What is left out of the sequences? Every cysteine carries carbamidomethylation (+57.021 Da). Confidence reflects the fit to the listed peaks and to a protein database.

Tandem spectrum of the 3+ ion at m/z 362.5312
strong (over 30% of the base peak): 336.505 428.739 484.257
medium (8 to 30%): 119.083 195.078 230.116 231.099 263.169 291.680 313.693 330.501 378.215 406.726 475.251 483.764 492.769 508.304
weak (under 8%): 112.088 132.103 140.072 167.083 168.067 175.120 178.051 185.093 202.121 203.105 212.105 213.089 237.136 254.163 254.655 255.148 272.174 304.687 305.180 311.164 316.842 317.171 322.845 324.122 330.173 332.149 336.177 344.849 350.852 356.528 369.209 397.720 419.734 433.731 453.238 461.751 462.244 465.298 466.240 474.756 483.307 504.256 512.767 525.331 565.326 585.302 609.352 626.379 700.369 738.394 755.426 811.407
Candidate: TQTETPRPR
Estimated probability: 99%
Also possible: none
Molecular formula: C44H76N16O16; Precursor mass error: +8.5 ppm; Matched intensity: 66%; Cleavages seen: 7 of 8; Protein's organism: Homo sapiens
Marked peaks:
imm. R-NH3: 112.088
y1: 175.120
a2: 202.121
int TE-CO: 203.105
b2-H2O: 212.105
b2-NH3: 213.089
b2: 230.116
int TE: 231.099
y2-H2O: 254.163
y4-NH3++: 254.655
y2-NH3: 255.148
y4++: 263.169
y2: 272.174
y5-H2O++: 304.687
y5-NH3++: 305.180
y5++: 313.693
int TET: 332.149
prec-H2O+++: 356.528
y6-H2O++: 369.209
y6++: 378.215
y7-H2O++: 419.734
y7++: 428.739
y8-H2O++: 483.764
y8-NH3++: 484.257
y8++: 492.769
y4-NH3: 508.304
y4: 525.331
y5-NH3: 609.352
y5: 626.379
y6-NH3: 738.394
y6: 755.426

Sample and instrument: The sample under study is from Homo sapiens. The protein sample was treated with trypsin for digestion. MS2 fragmentation method: HCD.